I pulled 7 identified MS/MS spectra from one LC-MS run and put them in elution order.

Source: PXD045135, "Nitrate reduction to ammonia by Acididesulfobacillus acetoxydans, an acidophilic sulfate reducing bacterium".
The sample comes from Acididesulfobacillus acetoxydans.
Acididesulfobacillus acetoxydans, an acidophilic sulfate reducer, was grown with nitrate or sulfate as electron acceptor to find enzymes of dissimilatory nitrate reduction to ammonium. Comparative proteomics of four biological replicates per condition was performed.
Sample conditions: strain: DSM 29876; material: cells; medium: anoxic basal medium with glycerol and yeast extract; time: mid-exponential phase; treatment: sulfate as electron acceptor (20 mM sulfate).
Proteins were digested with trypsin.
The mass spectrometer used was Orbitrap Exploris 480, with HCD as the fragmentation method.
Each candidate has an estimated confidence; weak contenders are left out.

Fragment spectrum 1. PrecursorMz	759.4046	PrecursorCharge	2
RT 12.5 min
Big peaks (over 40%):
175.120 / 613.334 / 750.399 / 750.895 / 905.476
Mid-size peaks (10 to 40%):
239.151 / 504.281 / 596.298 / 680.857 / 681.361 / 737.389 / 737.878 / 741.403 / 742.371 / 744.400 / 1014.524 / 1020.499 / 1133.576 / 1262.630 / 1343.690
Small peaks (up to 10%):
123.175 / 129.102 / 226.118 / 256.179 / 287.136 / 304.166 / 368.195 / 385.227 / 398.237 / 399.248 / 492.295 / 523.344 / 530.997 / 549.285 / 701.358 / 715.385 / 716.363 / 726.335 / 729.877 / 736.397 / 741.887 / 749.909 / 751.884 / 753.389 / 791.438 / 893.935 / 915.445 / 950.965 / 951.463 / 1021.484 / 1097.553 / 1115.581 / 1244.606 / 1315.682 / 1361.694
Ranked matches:
1. VREIDNTSVTVER [firm]
Share of listed intensity explained: 68%
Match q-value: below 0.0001
What each peak is: 175.120 y1, 304.166 y2, 504.281 y4, 791.438 y7, 905.476 y8, 1020.499 y9, 1133.576 y10, 1262.630 y11, 256.179 b2, 385.227 b3, 613.334 b5, 915.445 b8, 1014.524 b9, 1115.581 b10, 1343.690 b12, 287.136 y2-17, 1244.606 y11-18, 701.358 y12-17^2+, 239.151 b2-17, 368.195 b3-17, 596.298 b5-17, 1097.553 b10-18, 549.285 b10-18^2+, 750.399 precursor-18^2+, 750.895 precursor-17^2+

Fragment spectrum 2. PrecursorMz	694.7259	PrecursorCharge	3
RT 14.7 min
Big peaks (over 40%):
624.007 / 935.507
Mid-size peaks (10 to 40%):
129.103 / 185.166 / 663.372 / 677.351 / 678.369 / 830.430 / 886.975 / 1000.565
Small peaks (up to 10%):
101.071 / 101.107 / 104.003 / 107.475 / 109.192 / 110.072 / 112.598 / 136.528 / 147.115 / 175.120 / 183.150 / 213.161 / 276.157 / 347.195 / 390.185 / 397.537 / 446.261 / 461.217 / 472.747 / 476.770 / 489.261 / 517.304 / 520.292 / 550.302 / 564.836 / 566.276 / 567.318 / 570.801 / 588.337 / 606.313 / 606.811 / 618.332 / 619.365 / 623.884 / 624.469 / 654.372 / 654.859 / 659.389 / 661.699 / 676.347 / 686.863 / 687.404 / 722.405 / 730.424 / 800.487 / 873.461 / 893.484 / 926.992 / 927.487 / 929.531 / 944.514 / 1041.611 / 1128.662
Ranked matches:
1. VLPISERHEKYAQSVVAR [good]
Share of listed intensity explained: 52%
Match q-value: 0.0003
What each peak is: 175.120 y1, 659.389 y6, 730.424 y7, 893.484 y8, 722.405 y12^2+, 830.430 y14^2+, 886.975 y15^2+, 935.507 y16^2+, 624.007 y16^3+, 661.699 y17^3+, 213.161 b2, 926.992 y16-17^2+, 185.166 a2, 101.071 immonium Q, 101.107 immonium K, 110.072 immonium H, 927.487 y16-17^2+ isotope
Apparently also in the isolation window: M[+15.9949]NKAELVAAVAEK/2 at m/z 695.38, with 147.115 y1, 276.157 y2, 347.195 y3, 390.185 b3, 446.261 y4, 461.217 b4, 517.304 y5, 588.337 y6, 687.404 y7, 800.487 y8, 873.461 b8, 929.531 y9, 1128.662 y11

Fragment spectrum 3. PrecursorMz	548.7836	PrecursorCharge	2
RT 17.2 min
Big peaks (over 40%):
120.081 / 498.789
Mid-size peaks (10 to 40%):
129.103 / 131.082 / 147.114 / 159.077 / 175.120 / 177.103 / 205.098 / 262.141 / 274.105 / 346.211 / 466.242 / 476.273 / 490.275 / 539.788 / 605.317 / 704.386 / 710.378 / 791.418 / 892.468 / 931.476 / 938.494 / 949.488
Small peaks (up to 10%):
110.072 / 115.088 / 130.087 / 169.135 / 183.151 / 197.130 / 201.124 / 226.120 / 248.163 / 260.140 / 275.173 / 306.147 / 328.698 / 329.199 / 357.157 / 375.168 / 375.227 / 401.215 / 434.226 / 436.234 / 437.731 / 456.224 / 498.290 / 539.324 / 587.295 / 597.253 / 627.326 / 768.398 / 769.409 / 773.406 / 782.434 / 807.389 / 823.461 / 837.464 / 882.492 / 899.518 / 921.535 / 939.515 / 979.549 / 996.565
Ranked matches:
1. FGTSVETLDK [firm]
Share of listed intensity explained: 54%
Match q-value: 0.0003
What each peak is: 147.114 y1, 262.141 y2, 375.227 y3, 476.273 y4, 605.317 y5, 704.386 y6, 791.418 y7, 892.468 y8, 949.488 y9, 205.098 b2, 306.147 b3, 129.103 y1-18, 130.087 y1-17, 773.406 y7-18, 437.731 y8-18^2+, 931.476 y9-18, 466.242 y9-18^2+, 375.168 b4-18, 177.103 a2, 120.081 immonium F
Apparently also in the isolation window: SADIYLGETK/2 at m/z 548.79, with 159.077 b2, 248.163 y2, 274.105 b3, 434.226 y4, 710.378 y6, 823.461 y7, 938.494 y8

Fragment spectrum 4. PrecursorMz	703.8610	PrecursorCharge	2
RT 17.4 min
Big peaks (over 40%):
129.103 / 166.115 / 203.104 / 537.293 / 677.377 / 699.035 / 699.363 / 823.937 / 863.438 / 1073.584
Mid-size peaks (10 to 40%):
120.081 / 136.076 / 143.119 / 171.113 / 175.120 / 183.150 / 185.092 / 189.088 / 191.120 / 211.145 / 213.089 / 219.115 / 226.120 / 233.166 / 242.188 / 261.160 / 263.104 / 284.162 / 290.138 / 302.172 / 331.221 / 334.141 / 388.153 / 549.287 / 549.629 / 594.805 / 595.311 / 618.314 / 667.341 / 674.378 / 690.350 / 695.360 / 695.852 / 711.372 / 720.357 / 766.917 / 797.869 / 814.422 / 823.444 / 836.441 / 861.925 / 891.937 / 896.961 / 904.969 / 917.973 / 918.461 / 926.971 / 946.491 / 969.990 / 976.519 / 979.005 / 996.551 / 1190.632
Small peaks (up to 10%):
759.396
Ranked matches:
1. AFDPIGEPNYRK [good]
Share of listed intensity explained: 31%
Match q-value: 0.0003
What each peak is: 677.377 y5, 863.438 y7, 976.519 y8, 1073.584 y9, 537.293 y9^2+, 594.805 y10^2+, 219.115 b2, 334.141 b3, 129.103 y1-18, 191.120 a2, 120.081 immonium F, 136.076 immonium Y, 595.311 y10^2+ isotope

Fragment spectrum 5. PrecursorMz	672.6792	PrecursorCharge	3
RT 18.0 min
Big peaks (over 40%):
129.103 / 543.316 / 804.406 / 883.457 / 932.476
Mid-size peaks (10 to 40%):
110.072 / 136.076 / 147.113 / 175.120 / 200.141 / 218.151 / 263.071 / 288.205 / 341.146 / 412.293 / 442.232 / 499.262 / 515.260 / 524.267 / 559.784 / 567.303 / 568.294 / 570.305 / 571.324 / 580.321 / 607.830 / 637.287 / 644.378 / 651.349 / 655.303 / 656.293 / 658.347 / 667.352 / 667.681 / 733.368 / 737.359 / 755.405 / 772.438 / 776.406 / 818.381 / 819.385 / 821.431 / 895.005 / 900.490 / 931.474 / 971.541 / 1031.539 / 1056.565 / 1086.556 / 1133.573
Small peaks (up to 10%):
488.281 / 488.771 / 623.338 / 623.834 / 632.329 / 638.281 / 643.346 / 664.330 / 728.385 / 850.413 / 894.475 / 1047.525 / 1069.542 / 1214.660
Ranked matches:
1. M[+15.9949]DSIKKWVEPQDPEVAK [good]
Share of listed intensity explained: 27%
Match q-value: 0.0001
What each peak is: 147.113 y1, 218.151 y2, 543.316 y5, 658.347 y6, 883.457 y8, 442.232 y8^2+, 263.071 b2, 1133.573 b9, 737.359 b12^2+, 850.413 b14^2+, 129.103 y1-18, 200.141 y2-18, 651.349 precursor-64^3+
Apparently also in the isolation window: RVGADAYAKDAQQGVELAR/3 at m/z 673.35, with 175.120 y1, 499.262 b5, 570.305 b6, 644.378 y6, 733.368 b7, 772.438 y7, 804.406 b8, 900.490 y8, 1047.525 b10, 1086.556 y10, 1214.660 y11

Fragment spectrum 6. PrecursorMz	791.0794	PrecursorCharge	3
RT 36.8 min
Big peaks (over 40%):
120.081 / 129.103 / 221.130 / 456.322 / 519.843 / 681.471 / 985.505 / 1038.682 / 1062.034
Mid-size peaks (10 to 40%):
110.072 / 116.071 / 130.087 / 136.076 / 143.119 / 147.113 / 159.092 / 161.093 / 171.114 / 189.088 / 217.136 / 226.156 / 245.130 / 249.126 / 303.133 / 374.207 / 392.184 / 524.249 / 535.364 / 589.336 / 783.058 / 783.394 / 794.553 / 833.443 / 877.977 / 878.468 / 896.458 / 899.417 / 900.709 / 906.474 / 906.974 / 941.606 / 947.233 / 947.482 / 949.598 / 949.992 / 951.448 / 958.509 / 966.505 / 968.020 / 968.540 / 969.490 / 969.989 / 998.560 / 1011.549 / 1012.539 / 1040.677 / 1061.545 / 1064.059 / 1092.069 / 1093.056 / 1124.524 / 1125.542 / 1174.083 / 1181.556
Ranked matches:
1. STGGVASGPVSFMKVFNSATEAVK [good]
Share of listed intensity explained: 25%
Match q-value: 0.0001
What each peak is: 147.113 y1, 966.505 y9, 877.977 y16^2+, 906.474 y17^2+, 949.992 y18^2+, 985.505 y19^2+, 1092.069 y22^2+, 189.088 b2, 303.133 b4, 129.103 y1-18, 130.087 y1-17, 161.093 a2, 120.081 immonium F, 906.974 y17^2+ isotope
Apparently also in the isolation window: TFSTPHGGGGPGAGPVGVKEFLAPFLPKPLVK/4 at m/z 790.69, with 249.126 b2, 456.322 y4, 681.471 y6, 794.553 y7, 1038.682 y9, 1124.524 b13

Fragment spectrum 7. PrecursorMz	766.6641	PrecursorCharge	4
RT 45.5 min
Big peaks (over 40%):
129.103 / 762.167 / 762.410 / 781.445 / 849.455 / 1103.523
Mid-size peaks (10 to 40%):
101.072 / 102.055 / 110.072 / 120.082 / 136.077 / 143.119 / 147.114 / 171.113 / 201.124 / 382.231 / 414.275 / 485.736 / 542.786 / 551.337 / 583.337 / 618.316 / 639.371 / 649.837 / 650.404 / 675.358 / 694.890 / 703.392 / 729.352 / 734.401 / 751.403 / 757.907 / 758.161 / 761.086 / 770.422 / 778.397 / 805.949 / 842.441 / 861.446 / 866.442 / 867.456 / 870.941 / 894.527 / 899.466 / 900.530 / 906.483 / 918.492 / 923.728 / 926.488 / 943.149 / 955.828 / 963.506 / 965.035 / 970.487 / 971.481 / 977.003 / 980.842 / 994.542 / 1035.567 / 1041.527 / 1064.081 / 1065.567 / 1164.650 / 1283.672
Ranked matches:
1. QALGKPDVESLDLYEQIVAKTNEIFSR [good]
Share of listed intensity explained: 32%
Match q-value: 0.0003
What each peak is: 866.442 y7, 994.542 y8, 1065.567 y9, 1164.650 y10, 639.371 y11^2+, 703.392 y12^2+, 849.455 y14^2+, 963.506 y16^2+, 1283.672 y22^2+, 1035.567 b19^2+, 694.890 y12-17^2+, 618.316 b12-18^2+, 675.358 b13-17^2+, 101.072 a1, 762.167 precursor-18^4+, 762.410 precursor-17^4+, 102.055 immonium E, 120.082 immonium F, 136.077 immonium Y
Apparently also in the isolation window: SGGERIDATTDPKGAVANLVEKVFQENIIMVHPAVK/5 at m/z 767.62, with 147.114 y1, 414.275 y4, 551.337 y5, 650.404 y6, 781.445 y7, 894.527 y8